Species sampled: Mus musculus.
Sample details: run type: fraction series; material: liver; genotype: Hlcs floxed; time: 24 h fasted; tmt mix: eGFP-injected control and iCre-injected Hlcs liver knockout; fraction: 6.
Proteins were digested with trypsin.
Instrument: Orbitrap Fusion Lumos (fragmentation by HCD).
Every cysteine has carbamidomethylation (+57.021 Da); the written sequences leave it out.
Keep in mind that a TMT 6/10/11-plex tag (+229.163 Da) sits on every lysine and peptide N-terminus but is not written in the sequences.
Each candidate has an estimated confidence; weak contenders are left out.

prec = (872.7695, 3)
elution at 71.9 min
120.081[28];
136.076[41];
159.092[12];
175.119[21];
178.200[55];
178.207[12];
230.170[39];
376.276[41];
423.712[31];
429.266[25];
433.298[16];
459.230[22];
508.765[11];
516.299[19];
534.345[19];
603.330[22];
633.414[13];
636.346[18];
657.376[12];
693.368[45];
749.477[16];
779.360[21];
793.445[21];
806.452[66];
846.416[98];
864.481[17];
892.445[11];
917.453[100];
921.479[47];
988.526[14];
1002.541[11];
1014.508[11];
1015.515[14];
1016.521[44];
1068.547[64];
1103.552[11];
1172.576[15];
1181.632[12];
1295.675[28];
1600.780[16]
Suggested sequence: AQSSQDAVSSMNLFDLGGQYLR
Certainty: confident, 99%
Modified residues: only the fixed ones; Molecular formula: C109[13C]4H179N30[15N]O38S; Calculated monoisotopic mass: 2615.2853 Da; Matched intensity: 68%; Taxon: Mus musculus; Neutral mass: 2615.287 Da
Marked peaks: {"175.119": "y1", "636.346": "y5", "693.368": "y6", "806.452": "y7", "921.479": "y8", "1068.547": "y9", "1181.632": "y10", "1295.675": "y11", "1600.780": "y14", "429.266": "b2", "516.299": "b3", "603.330": "b4", "846.416": "b6", "917.453": "b7", "1016.521": "b8", "1103.552": "b9", "1172.576": "b10-18", "988.526": "a8", "120.081": "imm. F", "136.076": "imm. Y", "230.170": "tag ion"}